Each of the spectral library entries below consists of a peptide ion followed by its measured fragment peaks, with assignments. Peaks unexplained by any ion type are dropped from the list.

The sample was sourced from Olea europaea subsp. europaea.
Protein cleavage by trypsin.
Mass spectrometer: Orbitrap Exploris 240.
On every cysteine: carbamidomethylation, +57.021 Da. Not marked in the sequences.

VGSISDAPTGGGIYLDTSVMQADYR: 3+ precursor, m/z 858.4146
136.076 100 <imm(Y)>
175.119 15 <y1>
201.122 10 <int. SI>
277.154 11 <int. IY>
338.183 73 <y2>
392.179 13 <y6^2+>
453.217 10 <y3>
483.259 10 <int. PTGGGI>
524.242 17 <y4>
612.298 12 <b7-18>
652.308 27 <y5>
783.345 75 <y6>
882.418 36 <y7>
969.448 42 <y8>
981.459 10 <b12-18>
999.470 20 <b12>
1070.500 32 <y9>
1112.557 37 <b13>
1185.515 60 <y10>
1275.609 9 <b14>
1276.608 10 <b14 M+1>
1298.605 20 <y11>
1461.657 17 <y12>
Probability: 0.99

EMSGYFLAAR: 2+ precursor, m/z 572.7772
120.081 42 <imm(F)>
136.076 100 <imm(Y)>
158.093 11 <y1-17>
175.119 36 <y1>
219.081 8 <int. MS>
233.096 53 <a2>
246.155 12 <y2>
261.090 8 <b2>
300.165 8 <y3-17>
317.193 23 <y3>
330.114 12 <b3-18>
387.132 16 <b4-18>
430.277 40 <y4>
577.347 72 <y5>
740.411 18 <y6>
797.434 33 <y7>
884.459 97 <y8>
Probability: 0.99